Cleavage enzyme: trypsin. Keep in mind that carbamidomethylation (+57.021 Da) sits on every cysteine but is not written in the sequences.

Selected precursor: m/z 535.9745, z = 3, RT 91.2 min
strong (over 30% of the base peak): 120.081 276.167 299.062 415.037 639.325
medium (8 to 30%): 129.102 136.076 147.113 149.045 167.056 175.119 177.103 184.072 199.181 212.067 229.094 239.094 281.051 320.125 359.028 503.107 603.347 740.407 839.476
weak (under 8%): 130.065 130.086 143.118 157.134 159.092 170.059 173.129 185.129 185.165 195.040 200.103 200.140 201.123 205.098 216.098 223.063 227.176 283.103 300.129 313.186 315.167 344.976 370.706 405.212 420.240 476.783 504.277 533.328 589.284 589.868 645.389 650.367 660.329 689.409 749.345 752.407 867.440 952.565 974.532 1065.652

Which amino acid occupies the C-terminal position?
R (arginine).

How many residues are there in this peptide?
Length: 14 residues.

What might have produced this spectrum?
NNAQLLLVHVIDTR (99%)

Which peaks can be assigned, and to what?
175.12 y1; 212.07 b2-NH3; 229.09 b2; 276.17 y2; 283.10 b3-NH3; 300.13 b3; 313.19 internal AQL; 370.71 y6++; 420.24 y7++; 476.78 y8++; 504.28 y4; 533.33 y9++; 589.87 y10++; 603.35 y5; 645.39 y11-NH3++; 689.41 y12++; 740.41 y6; 839.48 y7; 952.57 y8; 1065.65 y9

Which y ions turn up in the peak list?
y1, y2, y4, y5, y6, y7, y8, y9, y10 and y12.

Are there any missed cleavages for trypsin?
Count: 0.

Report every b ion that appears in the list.
b2 and b3.